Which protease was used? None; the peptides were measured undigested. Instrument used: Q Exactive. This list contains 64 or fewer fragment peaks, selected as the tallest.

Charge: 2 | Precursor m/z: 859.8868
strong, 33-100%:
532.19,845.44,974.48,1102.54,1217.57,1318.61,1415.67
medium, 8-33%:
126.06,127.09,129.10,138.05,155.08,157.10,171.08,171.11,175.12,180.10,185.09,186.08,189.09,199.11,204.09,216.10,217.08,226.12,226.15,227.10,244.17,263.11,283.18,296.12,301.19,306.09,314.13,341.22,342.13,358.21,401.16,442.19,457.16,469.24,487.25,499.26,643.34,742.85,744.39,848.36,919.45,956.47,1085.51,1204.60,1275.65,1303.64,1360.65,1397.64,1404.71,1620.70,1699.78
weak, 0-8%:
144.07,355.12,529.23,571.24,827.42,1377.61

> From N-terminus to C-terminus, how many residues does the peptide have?
Length: 17 residues.

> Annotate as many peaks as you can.
301.19  y3 +PKG
358.21  y4 +G
487.25  y5 +E
643.34  y7 +GV
744.39  y8 +T
845.44  y9 +T
974.48  y10 +E
1102.54  y11 +Q
1217.57  y12 +D
1318.61  y13 +T
1415.67  y14 +P
217.08  b2 +SE
401.16  b4 +SP
283.18  y3-H2O
469.24  y5-H2O
956.47  y10-H2O
1085.51  y11-NH3
1397.64  y14-H2O
742.85  y15-H2O^2
189.09  a2
127.09  int. GP-CO
129.10  int. GV-CO
155.08  int. GP
157.10  int. GV
171.11  int. PT-CO
185.09  int. SP
199.11  int. PT
226.15  int. PK
296.12  int. ESP-H2O
314.13  int. ESP
571.24  int. PTDQE

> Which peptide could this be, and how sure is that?
SESPTDQETTGVEGPKG
Assignment confidence: 0.99

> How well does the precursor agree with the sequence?
The error is -3.0 ppm relative to the theoretical m/z of 859.8894.

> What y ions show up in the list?
y3, y4, y5, y7, y8, y9, y10, y11, y12, y13 and y14.

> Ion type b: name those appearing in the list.
b2 and b4.